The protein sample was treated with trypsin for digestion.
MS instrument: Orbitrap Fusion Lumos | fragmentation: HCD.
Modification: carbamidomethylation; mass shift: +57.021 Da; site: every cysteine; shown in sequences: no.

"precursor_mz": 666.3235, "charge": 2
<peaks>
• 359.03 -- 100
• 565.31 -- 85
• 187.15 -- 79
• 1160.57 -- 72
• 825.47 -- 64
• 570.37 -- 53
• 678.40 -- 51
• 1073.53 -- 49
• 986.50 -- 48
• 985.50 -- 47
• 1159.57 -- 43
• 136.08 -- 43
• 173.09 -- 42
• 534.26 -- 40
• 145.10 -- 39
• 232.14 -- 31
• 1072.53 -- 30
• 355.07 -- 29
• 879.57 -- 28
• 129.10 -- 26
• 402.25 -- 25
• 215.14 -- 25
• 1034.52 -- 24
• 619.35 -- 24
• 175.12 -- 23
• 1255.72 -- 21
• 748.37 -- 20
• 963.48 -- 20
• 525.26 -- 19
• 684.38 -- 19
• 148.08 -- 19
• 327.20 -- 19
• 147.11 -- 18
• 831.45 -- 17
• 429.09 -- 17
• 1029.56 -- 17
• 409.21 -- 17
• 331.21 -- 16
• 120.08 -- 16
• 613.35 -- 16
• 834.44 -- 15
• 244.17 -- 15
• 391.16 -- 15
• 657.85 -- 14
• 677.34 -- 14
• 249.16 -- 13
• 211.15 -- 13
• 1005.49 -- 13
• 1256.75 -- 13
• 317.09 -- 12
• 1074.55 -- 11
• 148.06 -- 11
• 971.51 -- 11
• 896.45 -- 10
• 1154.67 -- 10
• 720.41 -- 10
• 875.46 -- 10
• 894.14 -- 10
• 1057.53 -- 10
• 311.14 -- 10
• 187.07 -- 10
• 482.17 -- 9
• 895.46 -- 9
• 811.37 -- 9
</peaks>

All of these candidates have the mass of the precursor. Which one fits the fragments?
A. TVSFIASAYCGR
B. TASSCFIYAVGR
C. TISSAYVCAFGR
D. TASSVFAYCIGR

B, i.e. TASSCFIYAVGR. b and y ions that find a matching peak: 3 for A, 11 for B, 3 for C and 6 for D.

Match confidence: 99%
Ions assigned:
y5 565.31
y7 825.47
y6 678.40
y8 isotope 986.50
y8 985.50
y10 1159.57
Imm-Y 136.08
b2 173.09
a2 145.10
y2 232.14
y9 1072.53
y4 402.25
y1 175.12
y3 331.21
Imm-F 120.08